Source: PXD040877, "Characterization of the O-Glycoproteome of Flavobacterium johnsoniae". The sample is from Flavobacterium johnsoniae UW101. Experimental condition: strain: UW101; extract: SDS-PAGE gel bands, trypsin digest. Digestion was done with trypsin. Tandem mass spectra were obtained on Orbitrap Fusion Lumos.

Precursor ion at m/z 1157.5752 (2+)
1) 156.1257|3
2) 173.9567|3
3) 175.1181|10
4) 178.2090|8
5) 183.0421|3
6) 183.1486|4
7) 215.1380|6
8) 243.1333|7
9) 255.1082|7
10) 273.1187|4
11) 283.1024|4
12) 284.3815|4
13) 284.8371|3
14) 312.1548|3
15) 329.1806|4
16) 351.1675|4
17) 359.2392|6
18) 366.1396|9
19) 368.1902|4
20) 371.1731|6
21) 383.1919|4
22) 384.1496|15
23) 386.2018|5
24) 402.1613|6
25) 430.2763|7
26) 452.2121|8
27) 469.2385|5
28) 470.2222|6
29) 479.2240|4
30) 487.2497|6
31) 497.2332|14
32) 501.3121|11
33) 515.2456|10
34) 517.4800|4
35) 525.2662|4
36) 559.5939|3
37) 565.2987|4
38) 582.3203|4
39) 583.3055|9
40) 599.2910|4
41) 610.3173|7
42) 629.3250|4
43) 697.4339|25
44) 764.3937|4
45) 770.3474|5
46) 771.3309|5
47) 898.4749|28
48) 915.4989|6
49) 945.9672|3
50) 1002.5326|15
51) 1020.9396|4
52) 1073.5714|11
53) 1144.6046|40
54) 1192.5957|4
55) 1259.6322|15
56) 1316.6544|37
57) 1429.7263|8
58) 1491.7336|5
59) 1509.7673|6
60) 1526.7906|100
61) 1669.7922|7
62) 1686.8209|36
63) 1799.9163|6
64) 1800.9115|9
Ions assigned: 175.1181 is y1, 359.2392 is y3, 430.2763 is y4, 501.3121 is y5, 697.4339 is y7, 915.4989 is y8, 1002.5326 is y9, 1073.5714 is y10, 1144.6046 is y11, 1259.6322 is y12, 1316.6544 is y13, 1429.7263 is y14, 1526.7906 is y15, 1686.8209 is y16, 1799.9163 is y17, 243.1333 is b2, 515.2456 is b5, 898.4749 is y8-NH3, 1509.7673 is y15-NH3, 1669.7922 is y16-NH3, 497.2332 is b5-H2O, 610.3173 is b6-H2O, 770.3474 is b7-H2O, 771.3309 is b7-NH3, 215.1380 is a2, 487.2497 is a5, 255.1082 is internal-GNT-H2O, 273.1187 is internal-GNT, 329.1806 is internal-NTI, 371.1731 is internal-IC[+57.0215]P, 383.1919 is internal-PLGD, 386.2018 is internal-GNTI, 402.1613 is internal-EGNT, 525.2662 is internal-PLGDAA, 1800.9115 is y17 isotope
Top hit: IEGNTIC[+57.0215]PLGDAASW[+31.9898]PVAAAIR 0.90
Modified residues: carbamidomethylation on C7 and dioxidation on W15 | Chemical formula: C100H160N28O33S | Precursor mass error: -2.8 ppm | Backbone bonds with an ion: 16 of 21 | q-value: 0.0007 | Taxon: Flavobacterium johnsoniae